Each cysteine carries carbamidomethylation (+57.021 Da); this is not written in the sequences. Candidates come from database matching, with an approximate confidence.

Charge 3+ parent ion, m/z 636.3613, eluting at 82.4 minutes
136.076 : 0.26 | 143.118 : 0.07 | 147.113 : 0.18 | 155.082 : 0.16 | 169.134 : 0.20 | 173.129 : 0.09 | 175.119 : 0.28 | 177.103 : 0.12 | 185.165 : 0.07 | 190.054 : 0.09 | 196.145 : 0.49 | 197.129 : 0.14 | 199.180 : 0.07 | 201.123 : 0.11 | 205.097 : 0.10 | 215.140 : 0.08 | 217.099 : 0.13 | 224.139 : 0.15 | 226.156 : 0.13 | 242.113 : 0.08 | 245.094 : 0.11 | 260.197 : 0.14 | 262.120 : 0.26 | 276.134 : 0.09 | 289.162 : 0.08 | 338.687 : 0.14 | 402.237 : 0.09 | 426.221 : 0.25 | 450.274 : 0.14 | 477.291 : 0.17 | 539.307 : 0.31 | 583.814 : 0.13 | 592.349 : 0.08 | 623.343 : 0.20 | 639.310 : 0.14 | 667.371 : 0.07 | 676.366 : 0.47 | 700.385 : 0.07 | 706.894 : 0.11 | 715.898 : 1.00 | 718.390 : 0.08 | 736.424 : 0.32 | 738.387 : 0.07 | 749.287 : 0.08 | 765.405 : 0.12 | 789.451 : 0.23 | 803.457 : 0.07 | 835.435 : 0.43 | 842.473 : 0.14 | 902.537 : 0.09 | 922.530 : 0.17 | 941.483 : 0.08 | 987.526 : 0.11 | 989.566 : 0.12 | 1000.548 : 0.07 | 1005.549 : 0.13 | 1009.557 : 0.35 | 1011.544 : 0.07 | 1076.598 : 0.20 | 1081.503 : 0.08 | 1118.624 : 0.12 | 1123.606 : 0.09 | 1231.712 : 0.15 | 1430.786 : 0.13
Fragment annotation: no ion series assigned
Leading candidate: not identified

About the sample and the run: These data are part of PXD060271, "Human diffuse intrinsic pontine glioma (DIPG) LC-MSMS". organism=Homo sapiens. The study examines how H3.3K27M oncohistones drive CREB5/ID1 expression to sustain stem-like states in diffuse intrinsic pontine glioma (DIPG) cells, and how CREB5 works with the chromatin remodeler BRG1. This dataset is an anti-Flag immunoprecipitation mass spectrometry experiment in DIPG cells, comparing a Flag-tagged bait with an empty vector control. The sample: material: cells; extract: anti-Flag immunoprecipitation. The sample was digested using trypsin. The mass spectrometer used was Q Exactive HF, with HCD as the fragmentation method.